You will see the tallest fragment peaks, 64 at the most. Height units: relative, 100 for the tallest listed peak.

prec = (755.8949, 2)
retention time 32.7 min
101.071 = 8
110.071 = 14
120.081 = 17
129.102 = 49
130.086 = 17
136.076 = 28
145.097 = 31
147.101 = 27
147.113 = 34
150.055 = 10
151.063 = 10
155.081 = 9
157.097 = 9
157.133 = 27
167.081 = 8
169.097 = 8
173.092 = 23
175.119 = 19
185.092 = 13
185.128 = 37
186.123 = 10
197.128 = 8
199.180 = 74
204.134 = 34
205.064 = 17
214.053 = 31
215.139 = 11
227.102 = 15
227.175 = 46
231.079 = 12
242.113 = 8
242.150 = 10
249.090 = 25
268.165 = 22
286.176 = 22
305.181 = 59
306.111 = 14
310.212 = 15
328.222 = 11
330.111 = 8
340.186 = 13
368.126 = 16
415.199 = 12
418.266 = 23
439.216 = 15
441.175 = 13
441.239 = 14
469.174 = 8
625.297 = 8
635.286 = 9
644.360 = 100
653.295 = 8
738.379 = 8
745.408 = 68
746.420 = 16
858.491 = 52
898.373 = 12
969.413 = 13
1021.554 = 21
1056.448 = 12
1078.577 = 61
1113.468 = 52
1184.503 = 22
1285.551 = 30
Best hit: LATM[Oxidation]GYITPEITGK - 0.60; alternatively LATM[Oxidation]GYITPELTGK - 0.40
The sequence fits with Ile and with Leu.
Observed mass: 1509.775 Da
Peaks accounted for for the leading candidate: y1-H2O = 129.102, y1-NH3 = 130.086, imm Y = 136.076, internal-AT-CO = 145.097, y1 = 147.113, internal-AT-H2O = 155.081, a2 = 157.133, internal-AT = 173.092, b2 = 185.128, y2-H2O = 186.123, internal-IT-H2O = 197.128, y2 = 204.134, internal-M[Oxidation]G = 205.064, internal-IT = 215.139, internal-PE = 227.102, internal-TM[Oxidation]-H2O = 231.079, internal-TM[Oxidation] = 249.090, b3-H2O = 268.165, b3 = 286.176, y3 = 305.181, internal-TM[Oxidation]G = 306.111, internal-PEI = 340.186, internal-M[Oxidation]GY = 368.126, b4-H2O = 415.199, y4 = 418.266, internal-TM[Oxidation]GY = 469.174, a6 = 625.297, b6-H2O = 635.286, y6 = 644.360, b6 = 653.295, y7 = 745.408, y8 = 858.491, y9 = 1021.554, y10 = 1078.577

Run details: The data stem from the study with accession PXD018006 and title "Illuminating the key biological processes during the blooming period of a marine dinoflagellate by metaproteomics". Sample: Prorocentrum donghaiense. Sample conditions: material: cells (field phytoplankton); setting: coastal sea, dinoflagellate bloom area; extract: tryptic peptides, high-pH reversed-phase fraction. Protein digestion was performed with trypsin. Spectra were acquired by HCD fragmentation; the instrument was Q Exactive HF.